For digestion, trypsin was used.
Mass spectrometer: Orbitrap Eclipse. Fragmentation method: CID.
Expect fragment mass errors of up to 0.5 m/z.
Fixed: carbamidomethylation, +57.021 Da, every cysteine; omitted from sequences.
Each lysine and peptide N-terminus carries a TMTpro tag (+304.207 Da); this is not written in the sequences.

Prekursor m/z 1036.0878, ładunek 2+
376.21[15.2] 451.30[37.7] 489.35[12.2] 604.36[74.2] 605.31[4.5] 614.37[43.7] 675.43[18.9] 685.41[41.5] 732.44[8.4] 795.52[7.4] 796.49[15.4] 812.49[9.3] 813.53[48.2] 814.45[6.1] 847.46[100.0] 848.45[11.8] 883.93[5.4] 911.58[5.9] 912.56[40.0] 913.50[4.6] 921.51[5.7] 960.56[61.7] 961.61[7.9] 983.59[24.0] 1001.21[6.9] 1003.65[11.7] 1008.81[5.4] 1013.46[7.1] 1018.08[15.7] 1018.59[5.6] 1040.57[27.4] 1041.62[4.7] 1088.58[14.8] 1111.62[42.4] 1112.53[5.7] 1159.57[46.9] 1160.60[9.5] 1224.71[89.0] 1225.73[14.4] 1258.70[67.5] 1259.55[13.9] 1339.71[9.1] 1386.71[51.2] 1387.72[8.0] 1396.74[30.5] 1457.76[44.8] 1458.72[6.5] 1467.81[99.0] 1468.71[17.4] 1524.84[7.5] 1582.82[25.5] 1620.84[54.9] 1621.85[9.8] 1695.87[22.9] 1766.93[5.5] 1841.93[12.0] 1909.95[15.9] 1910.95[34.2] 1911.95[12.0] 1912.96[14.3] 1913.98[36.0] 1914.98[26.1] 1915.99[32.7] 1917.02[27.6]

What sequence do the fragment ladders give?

Precursor m/z = 1036.0878, charge = 2+, neutral mass = 2070.161 Da.

y ions: C-terminus first, starting mass water plus a proton (19.018):
y1 451.30: +432.28 = K(+304.21)
y2 614.37: +163.07 = Y
y3 685.41: +71.04 = A
y4 813.53: +128.12 = Q
y5 912.56: +99.03 = V
y6 983.59: +71.03 = A
y7 1040.57: +56.98 = G
y8 1111.62: +71.05 = A
y9 1224.71: +113.09 = L/I
y10 1339.71: +115.00 = D
y11 1396.74: +57.03 = G
y12 1467.81: +71.07 = A
y13 1582.82: +115.01 = D
y14 1695.87: +113.05 = L/I
Intact peptide (MH+) less the final y ion: 375.30 = A with the terminal +304.21

b series | from N-terminus | start H+ (1.007):
b1 376.21: +375.20 = A with the terminal +304.21
b2 489.35: +113.14 = L/I
b3 604.36: +115.01 = D
b4 675.43: +71.07 = A
b5 732.44: +57.01 = G
b6 847.46: +115.02 = D
b7 960.56: +113.10 = L/I
b ion 1088.58: +128.02 = tentatively Q, or A + G, order unknown
b ion 1159.57: +70.99 = A
b ion 1258.70: +99.13 = V
b ion 1386.71: +128.01 = Q
b ion 1457.76: +71.05 = A
b ion 1620.84: +163.08 = Y
Gap between the last b ion and the whole peptide (MH+, less water): 432.32 = K(+304.21)

The spectrum matches ALDAGDLAGAVQAYK, whose calculated mass is 2070.161 Da. Caveat: nothing in these steps tells L from I.

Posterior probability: 0.99
What each peak is:
- b1, 376.21
- y1, 451.30
- b2, 489.35
- b3, 604.36
- b3+i, 605.31
- y2, 614.37
- b4, 675.43
- y3, 685.41
- b5, 732.44
- y4-H2O, 795.52
- y4-NH3, 796.49
- y4, 813.53
- y4+i, 814.45
- b6, 847.46
- b6+i, 848.45
- y5, 912.56
- y5+i, 913.50
- b7, 960.56
- b7+i, 961.61
- y6, 983.59
- a8, 1003.65
- b8-H2O, 1013.46
- y7, 1040.57
- y7+i, 1041.62
- b9, 1088.58
- y8, 1111.62
- y8+i, 1112.53
- b10, 1159.57
- b10+i, 1160.60
- y9, 1224.71
- y9+i, 1225.73
- b11, 1258.70
- b11+i, 1259.55
- y10, 1339.71
- b12, 1386.71
- b12+i, 1387.72
- y11, 1396.74
- b13, 1457.76
- b13+i, 1458.72
- y12, 1467.81
- y12+i, 1468.71
- y13, 1582.82
- b14, 1620.84
- b14+i, 1621.85
- y14, 1695.87